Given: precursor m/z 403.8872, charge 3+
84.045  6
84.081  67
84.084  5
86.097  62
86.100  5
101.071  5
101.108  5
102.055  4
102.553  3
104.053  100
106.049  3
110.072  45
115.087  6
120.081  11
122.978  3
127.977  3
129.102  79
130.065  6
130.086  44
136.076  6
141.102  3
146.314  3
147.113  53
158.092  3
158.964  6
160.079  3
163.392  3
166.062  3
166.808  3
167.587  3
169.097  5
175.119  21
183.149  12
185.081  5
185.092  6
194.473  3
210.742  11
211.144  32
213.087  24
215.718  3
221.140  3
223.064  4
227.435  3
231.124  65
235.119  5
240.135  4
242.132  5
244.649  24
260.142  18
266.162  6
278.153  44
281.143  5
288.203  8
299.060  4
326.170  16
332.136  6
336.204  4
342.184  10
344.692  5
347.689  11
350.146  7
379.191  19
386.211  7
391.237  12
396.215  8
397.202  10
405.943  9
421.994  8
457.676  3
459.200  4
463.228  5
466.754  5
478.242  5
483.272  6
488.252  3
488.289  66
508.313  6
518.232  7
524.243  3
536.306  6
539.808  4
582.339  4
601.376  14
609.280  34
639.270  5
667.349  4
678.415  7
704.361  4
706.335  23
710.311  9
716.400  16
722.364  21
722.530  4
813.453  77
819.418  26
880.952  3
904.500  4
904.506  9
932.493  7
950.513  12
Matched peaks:
104.053,imm(M)
129.102,y1-18
813.453,y7
84.081,imm(K-17)
488.289,y4
86.097,imm(L/I)
147.113,y1
110.072,imm(H)
278.153,y2
130.086,y1-17
609.280,b5
211.144,int(LP)
819.418,b7
213.087,int(PD)
244.649,y4^2+
722.364,b6
379.191,b3-18
260.142,b2
716.400,y6
326.170,int(PDL)
601.376,y5
391.237,y3
950.513,y8
183.149,int(LP-28)
342.184,int(PLM)
397.202,b3
904.506,a8
932.493,b8
350.146,int(HPD)
266.162,int(KH)
536.306,int(PDLPL)
185.092,int(PD-28)
478.242,int(KHPD)
466.754,b8^2+
242.132,b2-18
463.228,int(HPDL)
101.108,imm(K)
235.119,int(HP)
539.808,y9^2+
704.361,b6-18
667.349,int(PDLPLM)
Putative IDs:
1. MKHPDLPLMK	almost certain, 99%
Modifications: none
Formula: C54H92N14O13S2
Calculated monoisotopic mass: 1208.6410 Da
Error: -1.0 ppm
Explained intensity: 72%
Backbone bonds with an ion: 9 of 9
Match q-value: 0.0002
Neutral mass: 1208.640 Da

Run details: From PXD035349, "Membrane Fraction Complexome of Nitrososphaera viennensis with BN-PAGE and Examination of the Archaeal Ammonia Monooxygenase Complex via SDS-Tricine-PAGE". The sample material stems from Nitrososphaera viennensis EN76. Conditions of this sample: strain: EN76; material: membrane fraction; medium: freshwater medium with ammonium chloride and pyruvate; setting: continuous bioreactor culture; extract: n-dodecyl-beta-D-maltoside solubilised membrane proteins, gel bands. The enzyme used for digestion was trypsin. Instrument = Q Exactive HF. The software merged each recognised isotope cluster into one peak at charge 1.